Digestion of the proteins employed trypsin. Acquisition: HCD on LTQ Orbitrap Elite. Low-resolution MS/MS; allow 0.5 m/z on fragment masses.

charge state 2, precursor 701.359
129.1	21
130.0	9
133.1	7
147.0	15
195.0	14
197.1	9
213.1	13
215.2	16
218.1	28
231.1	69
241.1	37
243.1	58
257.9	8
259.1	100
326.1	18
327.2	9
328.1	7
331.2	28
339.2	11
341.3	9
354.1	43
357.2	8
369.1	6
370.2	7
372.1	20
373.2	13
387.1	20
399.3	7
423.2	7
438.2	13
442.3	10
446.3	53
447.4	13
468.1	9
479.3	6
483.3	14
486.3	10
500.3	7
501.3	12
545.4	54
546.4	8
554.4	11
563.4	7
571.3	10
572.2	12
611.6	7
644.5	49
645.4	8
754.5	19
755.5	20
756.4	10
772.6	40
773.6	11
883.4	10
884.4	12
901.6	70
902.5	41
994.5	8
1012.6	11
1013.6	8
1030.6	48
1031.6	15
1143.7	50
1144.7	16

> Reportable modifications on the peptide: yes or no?
Modifications to report: none.

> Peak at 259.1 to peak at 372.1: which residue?
The difference is 113.0, which corresponds to leucine or isoleucine (L/I), residue mass 113.1.

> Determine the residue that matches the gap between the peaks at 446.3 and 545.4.
The difference is 99.1, which corresponds to valine (V), residue mass 99.1.

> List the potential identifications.
EELEEQVVDLAK
Assignment confidence: firm, 99%

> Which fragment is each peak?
{"259.1": "b2", "901.6": "y8", "231.1": "a2", "545.4": "y5", "446.3": "y4", "1143.7": "y10", "644.5": "y6", "1030.6": "y9", "354.1": "b3-H2O", "902.5": "y8 iso1", "772.6": "y7", "241.1": "b2-H2O", "331.2": "y3", "218.1": "y2", "129.1": "y1-H2O", "755.5": "y7-NH3", "372.1": "b3", "754.5": "y7-H2O", "1144.7": "y10 iso1", "1031.6": "y9 iso1", "147.0": "y1", "483.3": "b4-H2O", "447.4": "y4 iso1", "884.4": "y8-NH3", "501.3": "b4", "773.6": "y7 iso1", "1012.6": "y9-H2O", "756.4": "y7-NH3 iso1", "1013.6": "y9-H2O iso1", "645.4": "y6 iso1", "546.4": "y5 iso1", "563.4": "y10-H2O^2+"}

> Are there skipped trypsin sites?
Zero.

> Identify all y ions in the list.
y1, y2, y3, y4, y5, y6, y7, y8, y9 and y10.

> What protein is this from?
Magnesium transporter MgtE intracellular domain-containing protein (Ccel_2046, B8I3P9, Ruminiclostridium cellulolyticum), residues 114 to 125.